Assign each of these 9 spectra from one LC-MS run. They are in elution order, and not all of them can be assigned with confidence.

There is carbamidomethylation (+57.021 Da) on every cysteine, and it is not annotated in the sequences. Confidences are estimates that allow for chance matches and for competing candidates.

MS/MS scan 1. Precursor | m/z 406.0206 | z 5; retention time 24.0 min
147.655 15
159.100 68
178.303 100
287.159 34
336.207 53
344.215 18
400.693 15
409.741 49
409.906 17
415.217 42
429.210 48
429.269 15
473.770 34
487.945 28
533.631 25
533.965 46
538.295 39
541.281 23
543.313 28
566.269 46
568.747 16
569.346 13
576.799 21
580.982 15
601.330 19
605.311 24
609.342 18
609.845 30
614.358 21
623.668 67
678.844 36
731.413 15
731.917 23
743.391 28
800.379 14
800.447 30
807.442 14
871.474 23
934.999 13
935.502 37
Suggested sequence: HHHHHPLPAAGFKKQQR
Confidence: 99%
PTMs: none; Order not fixed by the main ion series: H5-P6, L7-A9
Identified fragments:
147.655 15 unknown
159.100 68 z1
178.303 100 unknown
287.159 34 z2
336.207 53 z5²⁺
344.215 18 unknown
400.693 15 c6²⁺
409.741 49 z6²⁺
409.906 17 z11³⁺
415.217 42 z3
429.210 48 c3
429.269 15 unknown
473.770 34 z8²⁺
487.945 28 z13³⁺
533.631 25 z14³⁺
533.965 46 z14³⁺ isotope
538.295 39 c14³⁺
541.281 23 c9²⁺
543.313 28 z4
566.269 46 c4
568.747 16 unknown
569.346 13 unknown
576.799 21 c10²⁺
580.982 15 c15³⁺
601.330 19 unknown
605.311 24 c11²⁺
609.342 18 unknown
609.845 30 unknown
614.358 21 z11²⁺
623.668 67 c16³⁺
678.844 36 c12²⁺
731.413 15 z13²⁺
731.917 23 z13²⁺ isotope
743.391 28 unknown
800.379 14 c6
800.447 30 unknown
807.442 14 unknown
871.474 23 unknown
934.999 13 c16²⁺
935.502 37 unknown

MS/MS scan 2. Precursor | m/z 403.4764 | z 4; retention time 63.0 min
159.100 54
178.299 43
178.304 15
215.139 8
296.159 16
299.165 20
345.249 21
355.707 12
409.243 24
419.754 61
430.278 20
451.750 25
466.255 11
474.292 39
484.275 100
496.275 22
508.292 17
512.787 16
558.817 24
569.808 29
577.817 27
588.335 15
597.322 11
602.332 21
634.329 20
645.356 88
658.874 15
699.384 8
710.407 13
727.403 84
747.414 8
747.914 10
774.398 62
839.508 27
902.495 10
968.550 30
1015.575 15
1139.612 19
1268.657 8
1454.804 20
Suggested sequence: TLIENGEKITSLHR
Confidence: 99%
PTMs: none; Order not fixed by the main ion series: none
Identified fragments:
159.100 54 z1
178.299 43 unknown
178.304 15 unknown
215.139 8 unknown
296.159 16 z2
299.165 20 z5²⁺
345.249 21 c3
355.707 12 z6²⁺
409.243 24 z3
419.754 61 z7²⁺
430.278 20 unknown
451.750 25 c8²⁺
466.255 11 unknown
474.292 39 c4
484.275 100 z8²⁺
496.275 22 z4
508.292 17 c9²⁺
512.787 16 z9²⁺
558.817 24 c10²⁺
569.808 29 z10²⁺
577.817 27 unknown
588.335 15 c5
597.322 11 z5
602.332 21 c11²⁺
634.329 20 z11²⁺
645.356 88 c6
658.874 15 c12²⁺
699.384 8 unknown
710.407 13 z6
727.403 84 c13²⁺
747.414 8 z13²⁺
747.914 10 z13²⁺ isotope
774.398 62 c7
839.508 27 z7+H
902.495 10 c8
968.550 30 z8+H
1015.575 15 c9
1139.612 19 z10+H
1268.657 8 z11+H
1454.804 20 unknown

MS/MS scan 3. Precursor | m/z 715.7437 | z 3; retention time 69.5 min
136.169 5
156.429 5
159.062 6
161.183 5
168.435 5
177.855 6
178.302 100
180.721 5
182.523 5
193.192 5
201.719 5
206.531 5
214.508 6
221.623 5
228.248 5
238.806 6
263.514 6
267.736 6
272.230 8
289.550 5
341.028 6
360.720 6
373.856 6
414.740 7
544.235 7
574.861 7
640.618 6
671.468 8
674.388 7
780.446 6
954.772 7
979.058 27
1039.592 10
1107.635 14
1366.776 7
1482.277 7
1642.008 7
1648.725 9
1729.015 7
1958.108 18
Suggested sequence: TADGIVSHLKKQAGPASVPLR
Confidence: 60%
Identified fragments:
136.169 5 unknown
156.429 5 unknown
159.062 6 unknown
161.183 5 unknown
168.435 5 unknown
177.855 6 unknown
178.302 100 unknown
180.721 5 unknown
182.523 5 unknown
193.192 5 unknown
201.719 5 unknown
206.531 5 unknown
214.508 6 unknown
221.623 5 unknown
228.248 5 unknown
238.806 6 unknown
263.514 6 unknown
267.736 6 unknown
272.230 8 unknown
289.550 5 unknown
341.028 6 unknown
360.720 6 unknown
373.856 6 unknown
414.740 7 unknown
544.235 7 unknown
574.861 7 unknown
640.618 6 unknown
671.468 8 unknown
674.388 7 unknown
780.446 6 z8
954.772 7 unknown
979.058 27 z19²⁺
1039.592 10 c10
1107.635 14 z11
1366.776 7 c13
1482.277 7 unknown
1642.008 7 unknown
1648.725 9 unknown
1729.015 7 unknown
1958.108 18 z19+H

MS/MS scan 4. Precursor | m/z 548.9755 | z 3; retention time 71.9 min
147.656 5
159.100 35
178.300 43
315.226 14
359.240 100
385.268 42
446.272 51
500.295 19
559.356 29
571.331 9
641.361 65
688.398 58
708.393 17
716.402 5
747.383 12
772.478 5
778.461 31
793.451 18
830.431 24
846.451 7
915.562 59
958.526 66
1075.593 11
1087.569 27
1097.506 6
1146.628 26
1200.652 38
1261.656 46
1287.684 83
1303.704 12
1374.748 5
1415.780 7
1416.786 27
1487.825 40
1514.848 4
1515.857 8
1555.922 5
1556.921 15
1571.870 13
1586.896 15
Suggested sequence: NVKSLEKVCADLIR
Confidence: 99%
PTMs: only the fixed ones; Order not fixed by the main ion series: none
Identified fragments:
147.656 5 unknown
159.100 35 z1
178.300 43 unknown
315.226 14 unknown
359.240 100 c3
385.268 42 z3
446.272 51 c4
500.295 19 z4
559.356 29 c5
571.331 9 z5
641.361 65 unknown
688.398 58 c6
708.393 17 z12²⁺
716.402 5 unknown
747.383 12 y6
772.478 5 unknown
778.461 31 unknown
793.451 18 unknown
830.431 24 z7
846.451 7 y7
915.562 59 c8
958.526 66 z8
1075.593 11 c9
1087.569 27 z9
1097.506 6 unknown
1146.628 26 c10
1200.652 38 z10
1261.656 46 c11
1287.684 83 z11
1303.704 12 y11
1374.748 5 c12
1415.780 7 z12
1416.786 27 z12+H
1487.825 40 c13
1514.848 4 z13
1515.857 8 z13+H
1555.922 5 unknown
1556.921 15 unknown
1571.870 13 unknown
1586.896 15 unknown

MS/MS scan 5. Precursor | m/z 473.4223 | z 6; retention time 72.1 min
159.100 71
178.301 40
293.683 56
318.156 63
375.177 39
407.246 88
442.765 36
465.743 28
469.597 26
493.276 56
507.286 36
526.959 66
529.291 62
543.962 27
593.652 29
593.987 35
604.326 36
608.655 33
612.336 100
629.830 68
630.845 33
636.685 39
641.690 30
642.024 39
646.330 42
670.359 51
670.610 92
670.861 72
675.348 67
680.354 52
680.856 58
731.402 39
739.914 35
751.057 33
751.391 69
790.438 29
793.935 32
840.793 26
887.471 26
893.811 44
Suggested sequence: HYGGLTGLNKAETAAKHGEAQVKIWR
Confidence: 95%
PTMs: none; Order not fixed by the main ion series: H1-Y2, G4-T6, G7-N9, A11-E12, H17-G18, Q21-V22, K23-W25
Identified fragments:
159.100 71 z1
178.301 40 unknown
293.683 56 z4²⁺
318.156 63 c2
375.177 39 c3
407.246 88 z6²⁺
442.765 36 z7²⁺
465.743 28 c9²⁺
469.597 26 z12³⁺
493.276 56 z13³⁺
507.286 36 z8²⁺
526.959 66 z14³⁺
529.291 62 unknown
543.962 27 c16³⁺
593.652 29 z16³⁺
593.987 35 z16³⁺ isotope
604.326 36 z10²⁺
608.655 33 c18³⁺
612.336 100 unknown
629.830 68 c12²⁺
630.845 33 unknown
636.685 39 unknown
641.690 30 unknown
642.024 39 unknown
646.330 42 c6
670.359 51 unknown
670.610 92 unknown
670.861 72 unknown
675.348 67 c20³⁺
680.354 52 c13²⁺
680.856 58 c13²⁺ isotope
731.402 39 unknown
739.914 35 unknown
751.057 33 c22³⁺
751.391 69 c15²⁺
790.438 29 unknown
793.935 32 unknown
840.793 26 unknown
887.471 26 unknown
893.811 44 unknown

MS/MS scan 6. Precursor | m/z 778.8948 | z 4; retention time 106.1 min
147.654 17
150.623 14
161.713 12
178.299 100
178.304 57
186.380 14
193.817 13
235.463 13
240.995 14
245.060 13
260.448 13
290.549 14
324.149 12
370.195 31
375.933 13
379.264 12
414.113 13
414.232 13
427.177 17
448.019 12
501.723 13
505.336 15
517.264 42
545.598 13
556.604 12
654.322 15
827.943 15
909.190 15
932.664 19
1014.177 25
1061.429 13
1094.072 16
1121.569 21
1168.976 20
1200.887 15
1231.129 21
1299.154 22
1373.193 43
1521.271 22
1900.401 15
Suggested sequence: GEVAPDAKSFVLNLGKDSNNLCLHFNPR
Confidence: 60%
Identified fragments:
147.654 17 unknown
150.623 14 unknown
161.713 12 unknown
178.299 100 unknown
178.304 57 unknown
186.380 14 unknown
193.817 13 unknown
235.463 13 unknown
240.995 14 unknown
245.060 13 unknown
260.448 13 unknown
290.549 14 unknown
324.149 12 unknown
370.195 31 z3
375.933 13 unknown
379.264 12 unknown
414.113 13 unknown
414.232 13 unknown
427.177 17 unknown
448.019 12 unknown
501.723 13 unknown
505.336 15 unknown
517.264 42 z4
545.598 13 unknown
556.604 12 unknown
654.322 15 z5
827.943 15 unknown
909.190 15 unknown
932.664 19 unknown
1014.177 25 unknown
1061.429 13 unknown
1094.072 16 c21²⁺
1121.569 21 z19²⁺
1168.976 20 unknown
1200.887 15 unknown
1231.129 21 unknown
1299.154 22 c24²⁺
1373.193 43 unknown
1521.271 22 unknown
1900.401 15 unknown

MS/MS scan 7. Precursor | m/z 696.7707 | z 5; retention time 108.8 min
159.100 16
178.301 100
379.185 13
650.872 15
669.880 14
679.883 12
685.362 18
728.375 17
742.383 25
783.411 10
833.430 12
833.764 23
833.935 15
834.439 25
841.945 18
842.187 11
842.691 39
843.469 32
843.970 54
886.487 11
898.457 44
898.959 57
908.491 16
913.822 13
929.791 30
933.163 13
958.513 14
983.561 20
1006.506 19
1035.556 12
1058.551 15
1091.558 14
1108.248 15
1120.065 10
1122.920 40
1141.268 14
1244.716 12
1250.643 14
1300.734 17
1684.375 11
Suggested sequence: VEADRPGKLFIGGLNTETNEKALEAVFGKYGR
Confidence: 90%
PTMs: none; Order not fixed by the main ion series: V1-P6, K8-L9, F10-G12, G13-T16, N19-K29, Y30-G31
Identified fragments:
159.100 16 z1
178.301 100 unknown
379.185 13 z3
650.872 15 c12²⁺
669.880 14 unknown
679.883 12 unknown
685.362 18 c6
728.375 17 unknown
742.383 25 c7
783.411 10 z14²⁺
833.430 12 z23³⁺
833.764 23 z23³⁺ isotope
833.935 15 z15²⁺
834.439 25 z15²⁺ isotope
841.945 18 unknown
842.187 11 unknown
842.691 39 unknown
843.469 32 c16²⁺
843.970 54 c16²⁺ isotope
886.487 11 unknown
898.457 44 z16²⁺
898.959 57 z16²⁺ isotope
908.491 16 unknown
913.822 13 z25³⁺
929.791 30 unknown
933.163 13 unknown
958.513 14 c18²⁺
983.561 20 c9
1006.506 19 unknown
1035.556 12 unknown
1058.551 15 unknown
1091.558 14 unknown
1108.248 15 c31³⁺
1120.065 10 unknown
1122.920 40 unknown
1141.268 14 unknown
1244.716 12 unknown
1250.643 14 unknown
1300.734 17 c12
1684.375 11 unknown

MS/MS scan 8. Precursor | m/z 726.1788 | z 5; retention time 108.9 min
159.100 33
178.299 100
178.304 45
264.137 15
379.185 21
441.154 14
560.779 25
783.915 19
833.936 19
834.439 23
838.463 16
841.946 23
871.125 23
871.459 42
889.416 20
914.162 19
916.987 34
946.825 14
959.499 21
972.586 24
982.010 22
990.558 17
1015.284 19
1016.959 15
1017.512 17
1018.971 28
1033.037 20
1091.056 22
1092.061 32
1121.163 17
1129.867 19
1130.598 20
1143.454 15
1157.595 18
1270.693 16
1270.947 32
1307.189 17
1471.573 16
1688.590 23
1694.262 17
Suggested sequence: M(+15.99)VEADRPGKLFIGGLNTETNEKALEAVFGKYGR
Confidence: 85%
PTMs: oxidation on M1; Order not fixed by the main ion series: M1-V2, E3-G8, F11-G13, G14-T17, T19-K30, Y31-G32
Identified fragments:
159.100 33 z1
178.299 100 unknown
178.304 45 unknown
264.137 15 c2
379.185 21 z3
441.154 14 unknown
560.779 25 unknown
783.915 19 unknown
833.936 19 z15²⁺
834.439 23 z15²⁺ isotope
838.463 16 unknown
841.946 23 unknown
871.125 23 z24³⁺
871.459 42 z24³⁺ isotope
889.416 20 c8
914.162 19 unknown
916.987 34 c17²⁺
946.825 14 unknown
959.499 21 unknown
972.586 24 unknown
982.010 22 unknown
990.558 17 unknown
1015.284 19 unknown
1016.959 15 unknown
1017.512 17 c9
1018.971 28 unknown
1033.037 20 unknown
1091.056 22 z20²⁺
1092.061 32 unknown
1121.163 17 unknown
1129.867 19 unknown
1130.598 20 c10
1143.454 15 unknown
1157.595 18 unknown
1270.693 16 unknown
1270.947 32 unknown
1307.189 17 unknown
1471.573 16 unknown
1688.590 23 unknown
1694.262 17 unknown

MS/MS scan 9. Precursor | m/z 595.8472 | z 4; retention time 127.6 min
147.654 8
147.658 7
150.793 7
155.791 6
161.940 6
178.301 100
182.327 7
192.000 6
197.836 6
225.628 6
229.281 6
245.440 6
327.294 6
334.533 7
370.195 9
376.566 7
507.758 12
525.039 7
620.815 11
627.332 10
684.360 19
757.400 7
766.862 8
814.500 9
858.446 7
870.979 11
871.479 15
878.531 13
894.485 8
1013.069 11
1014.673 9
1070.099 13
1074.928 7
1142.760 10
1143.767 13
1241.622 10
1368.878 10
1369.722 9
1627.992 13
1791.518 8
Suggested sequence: LLNILGLIFKGPAASTQEKNPR
Confidence: 90%
PTMs: none; Order not fixed by the main ion series: L1-G6, L7-F9, G11-A13, A14-Q17, E18-K19, N20-R22
Identified fragments:
147.654 8 unknown
147.658 7 unknown
150.793 7 unknown
155.791 6 unknown
161.940 6 unknown
178.301 100 unknown
182.327 7 unknown
192.000 6 unknown
197.836 6 unknown
225.628 6 unknown
229.281 6 unknown
245.440 6 unknown
327.294 6 unknown
334.533 7 unknown
370.195 9 z3
376.566 7 unknown
507.758 12 z9²⁺
525.039 7 unknown
620.815 11 unknown
627.332 10 z5
684.360 19 z13²⁺
757.400 7 unknown
766.862 8 unknown
814.500 9 unknown
858.446 7 unknown
870.979 11 z16²⁺
871.479 15 z16²⁺ isotope
878.531 13 unknown
894.485 8 unknown
1013.069 11 unknown
1014.673 9 c9
1070.099 13 unknown
1074.928 7 unknown
1142.760 10 c10
1143.767 13 c10 isotope
1241.622 10 unknown
1368.878 10 unknown
1369.722 9 unknown
1627.992 13 unknown
1791.518 8 unknown

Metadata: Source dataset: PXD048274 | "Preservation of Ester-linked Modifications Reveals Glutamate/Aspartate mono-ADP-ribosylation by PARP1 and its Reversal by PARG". The sample was prepared from Homo sapiens. The study develops sample preparation that preserves labile ester-linked modifications to detect aspartate/glutamate mono-ADP-ribosylation by PARP1 and its removal by PARG. These runs are mono-ADP-ribose peptide enrichments (AbD43647 antibody) from H2O2-treated HPF1 knockout U2OS cells, prepared as whole cell lysate or nuclear soluble fraction and acquired with HCD- or ETD-based methods. Sample details: strain: U2OS; material: cells; genotype: HPF1 knockout; treatment: hydrogen peroxide; dose: 2 mM; time: 10 min; extract: whole cell lysate, mono-ADP-ribose peptide enrichment. The protease used was trypsin. Measured on Orbitrap Fusion Lumos (ETD).